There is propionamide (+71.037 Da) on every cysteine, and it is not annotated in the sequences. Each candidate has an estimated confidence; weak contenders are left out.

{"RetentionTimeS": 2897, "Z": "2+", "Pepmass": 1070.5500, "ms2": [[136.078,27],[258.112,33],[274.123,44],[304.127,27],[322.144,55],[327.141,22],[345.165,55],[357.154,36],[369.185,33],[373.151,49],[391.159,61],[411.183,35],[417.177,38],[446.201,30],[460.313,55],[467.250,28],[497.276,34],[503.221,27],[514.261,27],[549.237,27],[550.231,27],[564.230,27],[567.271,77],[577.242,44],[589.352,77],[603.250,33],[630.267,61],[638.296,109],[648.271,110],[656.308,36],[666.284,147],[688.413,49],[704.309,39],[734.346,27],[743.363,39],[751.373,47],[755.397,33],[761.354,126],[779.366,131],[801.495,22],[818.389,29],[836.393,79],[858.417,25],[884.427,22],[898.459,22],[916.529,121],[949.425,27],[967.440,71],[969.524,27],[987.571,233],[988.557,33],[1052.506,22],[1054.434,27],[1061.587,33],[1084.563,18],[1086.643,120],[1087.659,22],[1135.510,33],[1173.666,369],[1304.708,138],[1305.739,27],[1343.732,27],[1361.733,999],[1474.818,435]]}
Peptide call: GYTSWAIGMSVADLVESILK
Assignment confidence: 99%
Calculated mass: 2139.0922 Da
Precursor mass error: -3.2 ppm
Matched intensity: 76%
Backbone bonds with an ion: 12 of 19
Source protein: L-lactate dehydrogenase (ldha, A0A8C4EFY2)
Protein's organism: Dicentrarchus labrax
Neutral mass: 2139.085 Da
Order taken from the database: G1-T3, S4-A6, S17-K20
Peaks accounted for:
1361.733 → y13
1474.818 → y14
1173.666 → y11
987.571 → y9
666.284 → b6
1304.708 → y12
779.366 → b7
761.354 → b7-H2O
916.529 → y8
1086.643 → y10
648.271 → b6-H2O
638.296 → a6
836.393 → b8
589.352 → y5
967.440 → b9
391.159 → b4-H2O
322.144 → b3
460.313 → y4
688.413 → y6
751.373 → a7
577.242 → b5-H2O
1135.510 → b11-H2O
446.201 → TSWA internal
818.389 → b8-H2O
136.078 → imm Y
304.127 → b3-H2O
949.425 → b9-H2O
1343.732 → y13-H2O
801.495 → y7

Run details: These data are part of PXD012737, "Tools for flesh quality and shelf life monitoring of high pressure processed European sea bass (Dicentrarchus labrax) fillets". Sample organism: Dicentrarchus labrax. Myofibrillar (Tris/DTT/SDS) or sarcoplasmic (Tris) muscle extracts, acrylamide alkylation, short-GeLC in-gel trypsin digestion, C18 cleanup; nanoLC ChromXP C18 45 min gradient, TripleTOF 5600, IDA library of pooled mixture then SWATH per pool. Recorded for this sample: run type: pooled QC. Proteins were subjected to digestion with trypsin. Data acquired on TripleTOF 5600.